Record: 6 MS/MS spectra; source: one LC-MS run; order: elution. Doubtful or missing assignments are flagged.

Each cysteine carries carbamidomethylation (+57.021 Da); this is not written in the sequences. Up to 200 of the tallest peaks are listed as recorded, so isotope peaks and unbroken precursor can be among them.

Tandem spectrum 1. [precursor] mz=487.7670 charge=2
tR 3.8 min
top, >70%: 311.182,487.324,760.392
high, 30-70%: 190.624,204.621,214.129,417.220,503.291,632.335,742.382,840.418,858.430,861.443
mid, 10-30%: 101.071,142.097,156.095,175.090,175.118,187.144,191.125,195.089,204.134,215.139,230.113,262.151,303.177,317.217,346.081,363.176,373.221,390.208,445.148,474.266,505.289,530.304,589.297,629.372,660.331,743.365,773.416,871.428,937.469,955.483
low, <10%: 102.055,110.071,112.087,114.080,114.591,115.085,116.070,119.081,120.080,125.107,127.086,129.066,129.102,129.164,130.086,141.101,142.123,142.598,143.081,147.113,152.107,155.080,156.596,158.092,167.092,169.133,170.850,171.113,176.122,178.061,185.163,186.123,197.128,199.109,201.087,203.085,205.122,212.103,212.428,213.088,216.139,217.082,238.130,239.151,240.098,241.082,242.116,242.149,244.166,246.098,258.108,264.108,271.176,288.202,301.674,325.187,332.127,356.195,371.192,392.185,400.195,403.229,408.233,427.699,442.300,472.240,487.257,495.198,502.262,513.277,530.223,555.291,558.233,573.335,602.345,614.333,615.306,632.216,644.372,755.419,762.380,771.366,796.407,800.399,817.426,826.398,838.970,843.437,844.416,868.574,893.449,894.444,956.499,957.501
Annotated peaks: y1 +R (175.118) | y2 +S (262.151) | y3 +Q (390.208) | y4 +I (503.291) | y5 +E (632.335) | y6 +Q (760.392) | y7 +T (861.443) | b2 +LT (215.139) | b4 +QE (472.240) | y1-NH3 (158.092) | y5-H2O (614.333) | y5-NH3 (615.306) | y6-H2O (742.382) | y6-NH3 (743.365) | y7-H2O (843.437) | y7-NH3 (844.416) | b2-H2O (197.128) | b3-H2O (325.187) | a2 (187.144) | int QEI (371.192) | Q immonium (101.071) | E immonium (102.055) | R-NH3 immonium (112.087) | y1 isotope (176.122)
Leading candidate: LTQEIQSR (near certain)
PTMs: none
Formula: C40H71N13O15
Bonds covered: 7 of 7
Precursor neutral mass: 973.519 Da
Residues whose order the peaks leave open: none
Probably mixed in: RGPPPPPTASEPTR/3 at m/z 487.26, with b2 (214.129) | b3 (311.182) | y3 (373.221) | b4 (408.233) | y4 (502.262) | b5 (505.289) | y5 (589.297) | y6 (660.331) | y8 (858.430) | y9 (955.483)

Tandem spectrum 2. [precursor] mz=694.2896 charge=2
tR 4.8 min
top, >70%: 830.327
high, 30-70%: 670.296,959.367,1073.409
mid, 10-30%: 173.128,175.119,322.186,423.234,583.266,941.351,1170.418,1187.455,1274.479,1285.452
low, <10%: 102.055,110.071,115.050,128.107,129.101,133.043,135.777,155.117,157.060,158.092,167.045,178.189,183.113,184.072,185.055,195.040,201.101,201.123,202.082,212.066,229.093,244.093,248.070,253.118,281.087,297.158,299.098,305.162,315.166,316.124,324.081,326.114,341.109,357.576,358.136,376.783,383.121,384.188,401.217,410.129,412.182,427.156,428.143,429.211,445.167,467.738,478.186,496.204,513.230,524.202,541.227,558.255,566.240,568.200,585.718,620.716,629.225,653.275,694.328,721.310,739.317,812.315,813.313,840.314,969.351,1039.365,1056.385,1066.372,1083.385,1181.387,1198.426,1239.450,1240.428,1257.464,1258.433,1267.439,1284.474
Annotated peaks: y1 +R (175.119) | y2 +F (322.186) | y3 +T (423.234) | y4 +C (583.266) | y5 +S (670.296) | y6 +C (830.327) | y7 +E (959.367) | y8 +N (1073.409) | y9 +N (1187.455) | y10 +S (1274.479) | b2 +LS (201.123) | b3 +N (315.166) | b4 +N (429.211) | b5 +E (558.255) | y1-NH3 (158.092) | y2-NH3 (305.162) | y4-NH3 (566.240) | y5-NH3 (653.275) | y6-H2O (812.315) | y7-H2O (941.351) | y8-NH3 (1056.385) | y9-NH3 (1170.418) | y9-NH3++ (585.718) | y10-NH3 (1257.464) | b2-H2O (183.113) | b3-H2O (297.158) | b4-NH3 (412.182) | b5-NH3 (541.227) | a2 (173.128) | int SN-H2O (184.072) | int SN (202.082) | int NN (229.093) | int NE (244.093) | int CS (248.070) | int SNN (316.124) | int NNE (358.136) | int SNNE (445.167) | E immonium (102.055) | C(cam) immonium (133.043)
Leading candidate: LSNNECSCTFR (near certain)
PTMs: only the fixed ones
Formula: C54H86N18O21S2
Bonds covered: 10 of 10
Precursor neutral mass: 1386.565 Da
Residues whose order the peaks leave open: none

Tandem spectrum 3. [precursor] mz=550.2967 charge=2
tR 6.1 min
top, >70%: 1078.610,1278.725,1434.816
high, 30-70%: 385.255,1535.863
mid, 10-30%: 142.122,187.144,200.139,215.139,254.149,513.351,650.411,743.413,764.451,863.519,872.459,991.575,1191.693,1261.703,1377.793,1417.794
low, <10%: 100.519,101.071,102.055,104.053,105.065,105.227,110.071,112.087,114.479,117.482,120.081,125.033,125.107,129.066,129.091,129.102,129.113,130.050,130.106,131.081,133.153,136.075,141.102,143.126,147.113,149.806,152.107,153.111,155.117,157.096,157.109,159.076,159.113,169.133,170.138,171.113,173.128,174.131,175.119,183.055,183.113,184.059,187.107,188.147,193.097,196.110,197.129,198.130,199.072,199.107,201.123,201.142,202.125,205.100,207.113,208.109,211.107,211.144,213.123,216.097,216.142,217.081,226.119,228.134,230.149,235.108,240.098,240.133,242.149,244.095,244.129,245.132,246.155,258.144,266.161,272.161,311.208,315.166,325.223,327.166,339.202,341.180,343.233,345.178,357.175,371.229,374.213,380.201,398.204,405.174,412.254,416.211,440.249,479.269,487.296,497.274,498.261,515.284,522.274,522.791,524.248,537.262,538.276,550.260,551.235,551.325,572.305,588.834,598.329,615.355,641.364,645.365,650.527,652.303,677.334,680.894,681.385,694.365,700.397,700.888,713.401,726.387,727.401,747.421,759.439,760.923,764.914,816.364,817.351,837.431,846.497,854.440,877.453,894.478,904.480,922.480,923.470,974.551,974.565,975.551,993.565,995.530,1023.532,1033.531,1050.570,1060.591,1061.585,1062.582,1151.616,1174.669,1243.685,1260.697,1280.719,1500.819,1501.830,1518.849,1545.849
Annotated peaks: y1 +R (175.119) | y2 +A (246.155) | y3 +Q (374.213) | y4 +L (487.296) | y5 +Q (615.355) | y6 +Q (743.413) | y7 +E (872.459) | b2 +NI (228.134) | b3 +E (357.175) | b7 (854.440) | y1-H2O (157.109) | y5-NH3 (598.329) | b2-NH3 (211.107) | a2 (200.139) | Q immonium (101.071) | E immonium (102.055) | R-NH3 immonium (112.087) | R immonium (129.113) | a2 isotope (201.142)
Leading candidate: NIEQQLQAR (likely) / NEIQQLQAR (long shot)
These differ by one swap of neighbours.
Precursor neutral mass: 1098.579 Da
Probably mixed in: LTGVSISQVNHKPLR/3 at m/z 550.32, with b2 (215.139) | b3 (272.161) | b4 (371.229) | y3 (385.255) | y4 (513.351) | y5 (650.411) | y6 (764.451) | y7 (863.519) | y8 (991.575) | y9 (1078.610) | y10 (1191.693) | y11 (1278.725) | y12 (1377.793) | y13 (1434.816) | y14 (1535.863)

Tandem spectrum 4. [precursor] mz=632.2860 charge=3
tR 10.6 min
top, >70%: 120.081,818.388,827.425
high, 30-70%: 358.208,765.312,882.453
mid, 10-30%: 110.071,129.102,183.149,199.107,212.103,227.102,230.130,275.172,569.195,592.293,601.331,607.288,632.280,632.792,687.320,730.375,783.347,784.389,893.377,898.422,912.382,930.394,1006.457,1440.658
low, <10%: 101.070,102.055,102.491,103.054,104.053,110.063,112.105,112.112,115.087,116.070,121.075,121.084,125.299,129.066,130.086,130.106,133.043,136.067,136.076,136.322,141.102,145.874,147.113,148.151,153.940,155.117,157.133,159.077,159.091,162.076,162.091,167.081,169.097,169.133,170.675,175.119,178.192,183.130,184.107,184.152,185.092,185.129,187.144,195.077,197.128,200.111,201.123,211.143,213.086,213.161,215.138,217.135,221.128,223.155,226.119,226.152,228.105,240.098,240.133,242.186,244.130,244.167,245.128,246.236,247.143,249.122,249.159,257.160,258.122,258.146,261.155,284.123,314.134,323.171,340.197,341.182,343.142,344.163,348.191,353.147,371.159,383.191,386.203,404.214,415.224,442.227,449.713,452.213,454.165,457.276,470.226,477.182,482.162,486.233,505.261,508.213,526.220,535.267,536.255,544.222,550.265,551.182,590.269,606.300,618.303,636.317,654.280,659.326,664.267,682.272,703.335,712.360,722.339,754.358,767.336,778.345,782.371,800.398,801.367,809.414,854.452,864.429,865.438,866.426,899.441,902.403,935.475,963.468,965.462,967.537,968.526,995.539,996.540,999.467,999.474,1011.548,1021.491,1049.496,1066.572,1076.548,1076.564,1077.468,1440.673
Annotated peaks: y1 +K (147.113) | y2 +Q (275.172) | y3 +E (404.214) | y4 +T (505.261) | y5 +S (592.293) | y7 +PE (818.388) | y8 +F (965.462) | y10++ +TF (607.288) | b4 (482.162) | b5 +S (569.195) | b6 +L (682.272) | b8 +TF (930.394) | b9 +F (1077.468) | y1-H2O (129.102) | y1-NH3 (130.086) | y2-H2O (257.160) | y2-NH3 (258.146) | y3-H2O (386.203) | y4-H2O++ (244.130) | y7-NH3 (801.367) | b5-H2O (551.182) | b6-H2O (664.267) | b7-H2O (765.312) | b8-H2O (912.382) | a4 (454.165) | a6 (654.280) | a8 (902.403) | int PES (314.134) | int PESTE (544.222) | Q immonium (101.070) | E immonium (102.055) | H immonium (110.071) | F immonium (120.081) | F immonium isotope (121.084) | y1-H2O isotope (130.106)
Leading candidate: DDNHSLTFFPESTEQK (near certain)
PTMs: none
Formula: C82H119N21O31
Bonds covered: 10 of 15
Precursor neutral mass: 1893.836 Da
Residues whose order the peaks leave open: D1-H4, T7-F8, P10-E11

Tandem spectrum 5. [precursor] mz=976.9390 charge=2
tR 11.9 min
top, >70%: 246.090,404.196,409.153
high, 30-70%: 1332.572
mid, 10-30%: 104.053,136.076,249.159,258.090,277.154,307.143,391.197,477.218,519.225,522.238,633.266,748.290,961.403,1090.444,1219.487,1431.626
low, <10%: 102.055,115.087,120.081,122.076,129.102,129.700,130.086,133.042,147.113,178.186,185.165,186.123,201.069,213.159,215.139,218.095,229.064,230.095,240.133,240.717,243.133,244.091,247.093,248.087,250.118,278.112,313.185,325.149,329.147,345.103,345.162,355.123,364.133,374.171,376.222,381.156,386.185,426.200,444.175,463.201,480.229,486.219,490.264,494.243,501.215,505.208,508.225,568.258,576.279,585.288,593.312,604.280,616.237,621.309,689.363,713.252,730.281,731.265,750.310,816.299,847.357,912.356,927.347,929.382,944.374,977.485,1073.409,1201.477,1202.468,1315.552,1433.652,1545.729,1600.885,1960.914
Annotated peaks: y1 +K (147.113) | y2 +C (307.143) | y3 +P (404.196) | y4 +D (519.225) | y5 +N (633.266) | y6 +D (748.290) | y7 +V (847.357) | y8 +N (961.403) | y9 +E (1090.444) | y10 +E (1219.487) | y11 +L (1332.572) | b2 +MN (246.090) | b3 +Y (409.153) | b4 +L (522.238) | b5 +V (621.309) | y1-H2O (129.102) | y1-NH3 (130.086) | y3-H2O (386.185) | y4-H2O (501.215) | y5-NH3 (616.237) | y6-H2O (730.281) | y6-NH3 (731.265) | y8-NH3 (944.374) | y9-NH3 (1073.409) | y10-H2O (1201.477) | y10-NH3 (1202.468) | y11-NH3 (1315.552) | b2-NH3 (229.064) | b4-NH3 (505.208) | b5-NH3 (604.280) | a2 (218.095) | a3 (381.156) | a4 (494.243) | a5 (593.312) | int LV-CO (185.165) | int LV (213.159) | int LE-CO (215.139) | int PC-CO (230.095) | int LE (243.133) | int EN (244.091) | int YL-CO (249.159) | int NY-CO (250.118) | int PC (258.090) | int YL (277.154) | int NY (278.112) | int NVD (329.147) | int DND (345.103) | int YLV (376.222) | int NYL (391.197) | int VDND (444.175) | int LEEN (486.219) | int NYLV (490.264) | E immonium (102.055) | M immonium (104.053) | C(cam) immonium (133.042) | Y immonium (136.076) | b2 isotope (247.093)
Leading candidate: MNYLVLEENVDNDPCK (near certain)
PTMs: only the fixed ones
Formula: C82H129N21O30S2
Bonds covered: 14 of 15
Precursor neutral mass: 1951.863 Da
Residues whose order the peaks leave open: M1-N2

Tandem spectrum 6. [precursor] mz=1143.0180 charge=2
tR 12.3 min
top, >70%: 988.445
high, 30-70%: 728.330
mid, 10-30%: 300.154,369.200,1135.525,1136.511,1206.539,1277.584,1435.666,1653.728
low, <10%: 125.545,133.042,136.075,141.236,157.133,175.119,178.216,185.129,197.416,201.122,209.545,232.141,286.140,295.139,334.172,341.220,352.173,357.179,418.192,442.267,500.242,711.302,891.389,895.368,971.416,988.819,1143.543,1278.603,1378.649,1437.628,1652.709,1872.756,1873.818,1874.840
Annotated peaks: y1 +R (175.119) | y2 +G (232.141) | y3 +H (369.200) | y4 +M (500.242) | y6 +PM (728.330) | y7 +Y (891.389) | y8 +P (988.445) | y9 +F (1135.525) | y10 +A (1206.539) | y11 +A (1277.584) | y12 +T (1378.649) | y13 +G (1435.666) | y15 +GC (1652.709) | b2 +LA (185.129) | b3 +D (300.154) | y3-NH3 (352.173) | y6-NH3 (711.302) | y8-NH3 (971.416) | a2 (157.133) | int DLG (286.140) | int LGY (334.172) | int ADLG (357.179) | C(cam) immonium (133.042) | Y immonium (136.075)
Leading candidate: LADLGYGCGTAAFPYPMMHGR (near certain)
PTMs: only the fixed ones
Formula: C101H149N27O28S3
Bonds covered: 15 of 20
Precursor neutral mass: 2284.021 Da
Residues whose order the peaks leave open: L1-A2, L4-Y6, G7-C8, P16-M17

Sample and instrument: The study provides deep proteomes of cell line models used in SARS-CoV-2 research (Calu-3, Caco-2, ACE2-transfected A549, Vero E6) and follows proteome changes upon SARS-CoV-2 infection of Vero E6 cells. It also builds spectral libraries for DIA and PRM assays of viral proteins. Conditions of this sample: material: cells. Digestion: trypsin. Spectrometer: Orbitrap Fusion Lumos.